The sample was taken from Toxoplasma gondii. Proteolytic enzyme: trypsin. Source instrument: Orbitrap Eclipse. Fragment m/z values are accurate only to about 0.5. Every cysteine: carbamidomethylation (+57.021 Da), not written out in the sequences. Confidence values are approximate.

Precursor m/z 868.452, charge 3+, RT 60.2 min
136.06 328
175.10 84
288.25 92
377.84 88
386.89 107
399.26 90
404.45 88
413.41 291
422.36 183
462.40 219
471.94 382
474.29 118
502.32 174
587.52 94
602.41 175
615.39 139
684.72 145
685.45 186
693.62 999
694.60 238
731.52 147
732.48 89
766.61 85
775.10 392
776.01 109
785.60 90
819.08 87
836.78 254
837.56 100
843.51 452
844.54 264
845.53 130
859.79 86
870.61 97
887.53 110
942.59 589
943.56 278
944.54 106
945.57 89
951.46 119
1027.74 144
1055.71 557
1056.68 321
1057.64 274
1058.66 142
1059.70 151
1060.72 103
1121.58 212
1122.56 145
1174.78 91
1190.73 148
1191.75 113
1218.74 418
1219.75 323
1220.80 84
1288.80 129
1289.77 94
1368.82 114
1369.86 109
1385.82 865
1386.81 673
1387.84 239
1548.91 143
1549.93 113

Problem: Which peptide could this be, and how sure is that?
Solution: QRAESISAVLYPNDNTLEGKELR, 0.99

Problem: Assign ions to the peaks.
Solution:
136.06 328 immonium Y
175.10 84 y1
288.25 92 y2
377.84 88 unknown
386.89 107 b7++
399.26 90 y3-H2O
404.45 88 unknown
413.41 291 unknown
422.36 183 b8++
462.40 219 unknown
471.94 382 b9++
474.29 118 unknown
502.32 174 unknown
587.52 94 unknown
602.41 175 y5
615.39 139 unknown
684.72 145 unknown
685.45 186 b6
693.62 999 y12++
694.60 238 unknown
731.52 147 y6
732.48 89 y6 M+1
766.61 85 unknown
775.10 392 y13++
776.01 109 unknown
785.60 90 unknown
819.08 87 unknown
836.78 254 unknown
837.56 100 unknown
843.51 452 b8
844.54 264 y7
845.53 130 y7 M+1
859.79 86 unknown
870.61 97 unknown
887.53 110 unknown
942.59 589 b9
943.56 278 b9 M+1
944.54 106 unknown
945.57 89 y8
951.46 119 unknown
1027.74 144 unknown
1055.71 557 b10
1056.68 321 b10 M+1
1057.64 274 unknown
1058.66 142 unknown
1059.70 151 y9
1060.72 103 y9 M+1
1121.58 212 unknown
1122.56 145 unknown
1174.78 91 y10
1190.73 148 unknown
1191.75 113 unknown
1218.74 418 b11
1219.75 323 b11 M+1
1220.80 84 unknown
1288.80 129 y11
1289.77 94 y11 M+1
1368.82 114 unknown
1369.86 109 unknown
1385.82 865 y12
1386.81 673 y12 M+1
1387.84 239 unknown
1548.91 143 y13
1549.93 113 y13 M+1

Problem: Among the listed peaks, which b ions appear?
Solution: b6, b7, b8, b9, b10 and b11.

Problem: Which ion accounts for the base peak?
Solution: m/z 693.62 = y12++; the last 12 residues (PNDNTLEGKELR), charge 2+.

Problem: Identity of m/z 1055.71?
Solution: m/z 1055.71 is labelled b10, which refers to the first 10 residues (QRAESISAVL), charge 1+.

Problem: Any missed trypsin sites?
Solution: 2 found, after R2 and K20.